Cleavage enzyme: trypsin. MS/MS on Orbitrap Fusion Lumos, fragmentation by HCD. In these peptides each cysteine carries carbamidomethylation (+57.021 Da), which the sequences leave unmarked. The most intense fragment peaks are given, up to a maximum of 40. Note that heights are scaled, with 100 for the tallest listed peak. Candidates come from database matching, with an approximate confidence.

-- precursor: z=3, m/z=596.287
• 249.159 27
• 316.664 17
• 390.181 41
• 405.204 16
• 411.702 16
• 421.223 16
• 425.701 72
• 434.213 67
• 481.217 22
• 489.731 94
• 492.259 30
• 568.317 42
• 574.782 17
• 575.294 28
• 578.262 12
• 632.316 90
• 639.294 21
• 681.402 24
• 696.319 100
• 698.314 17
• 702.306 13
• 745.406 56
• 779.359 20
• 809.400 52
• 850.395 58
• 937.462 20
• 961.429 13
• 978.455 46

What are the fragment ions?
421.223 → y3 +VM[Oxidation]R
492.259 → y4 +A
639.294 → y5 +M[Oxidation]
696.319 → y6 +G
809.400 → y7 +L
405.204 → y7²⁺
937.462 → y8 +Q
779.359 → b6
390.181 → b6²⁺
850.395 → b7 +A
425.701 → b7²⁺
978.455 → b8 +Q
489.731 → b8²⁺
574.782 → b10²⁺ +LG
575.294 → y5-CH4SO
632.316 → y6-CH4SO
745.406 → y7-CH4SO
961.429 → b8-NH3
481.217 → b8-NH3²⁺
249.159 → a2

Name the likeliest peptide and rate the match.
{"LYHHNNAQLGM[Oxidation]AVM[Oxidation]R": 0.99}

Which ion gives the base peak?
Assignment for m/z 696.319: y6, i.e. the last 6 residues (GMAVMR), charge 1+.

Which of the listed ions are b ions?
b6, b7, b8 and b10.

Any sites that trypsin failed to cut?
None.

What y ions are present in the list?
y3, y4, y5, y6, y7 and y8.